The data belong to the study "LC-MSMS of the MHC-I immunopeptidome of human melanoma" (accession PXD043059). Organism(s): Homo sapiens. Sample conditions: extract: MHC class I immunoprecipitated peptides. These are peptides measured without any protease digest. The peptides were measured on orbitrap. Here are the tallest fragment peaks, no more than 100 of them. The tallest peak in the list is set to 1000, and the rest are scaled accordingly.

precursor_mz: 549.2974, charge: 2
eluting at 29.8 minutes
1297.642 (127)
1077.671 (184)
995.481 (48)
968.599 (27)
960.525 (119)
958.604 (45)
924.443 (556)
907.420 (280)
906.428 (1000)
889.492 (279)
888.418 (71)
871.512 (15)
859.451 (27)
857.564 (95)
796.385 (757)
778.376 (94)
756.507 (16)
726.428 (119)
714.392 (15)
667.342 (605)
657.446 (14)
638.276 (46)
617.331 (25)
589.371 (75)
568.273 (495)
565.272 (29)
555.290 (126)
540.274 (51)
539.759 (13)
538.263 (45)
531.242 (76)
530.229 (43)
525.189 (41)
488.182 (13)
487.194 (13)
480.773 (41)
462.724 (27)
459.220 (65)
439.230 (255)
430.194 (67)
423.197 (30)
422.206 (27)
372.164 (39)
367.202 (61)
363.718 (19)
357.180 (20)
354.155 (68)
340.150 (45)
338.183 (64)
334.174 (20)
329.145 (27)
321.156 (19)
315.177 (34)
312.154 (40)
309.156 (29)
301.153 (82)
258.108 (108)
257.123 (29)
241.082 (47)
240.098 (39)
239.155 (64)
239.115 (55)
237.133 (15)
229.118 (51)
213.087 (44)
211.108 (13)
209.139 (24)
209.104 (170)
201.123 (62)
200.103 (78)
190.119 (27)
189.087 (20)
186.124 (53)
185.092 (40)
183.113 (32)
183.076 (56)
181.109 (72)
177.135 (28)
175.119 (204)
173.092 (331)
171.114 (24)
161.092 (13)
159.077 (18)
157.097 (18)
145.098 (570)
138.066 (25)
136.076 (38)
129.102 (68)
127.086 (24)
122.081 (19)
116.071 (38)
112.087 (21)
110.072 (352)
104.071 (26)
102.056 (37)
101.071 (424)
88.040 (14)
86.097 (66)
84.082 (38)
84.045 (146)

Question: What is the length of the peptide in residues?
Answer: Residues: 9.

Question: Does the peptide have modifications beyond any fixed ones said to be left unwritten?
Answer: None.

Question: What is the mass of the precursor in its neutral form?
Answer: 1096.580 Da = 2 × (m/z − 1.00728).

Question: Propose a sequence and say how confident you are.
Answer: {"HAYHSILTR": 0.99}

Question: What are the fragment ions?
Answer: y1 175.119; y5 589.371; y6 726.428; y6 2+ 363.718; y7 889.492; y8 960.525; y8 2+ 480.773; b2 209.104; b3 372.164; b3-H2O 354.155; a2 181.109; immonium L/I 86.097; immonium H 110.072; immonium R-NH3 112.087; immonium Y 136.076
Apparently also in the isolation window: TAQEVETYR, 2+, precursor 548.77. Ions: b2 173.092; b3 301.153; y2 338.183; b4 430.194; y3 439.230; y4 568.273; y5 667.342; y6 796.385; y7 924.443; y8 995.481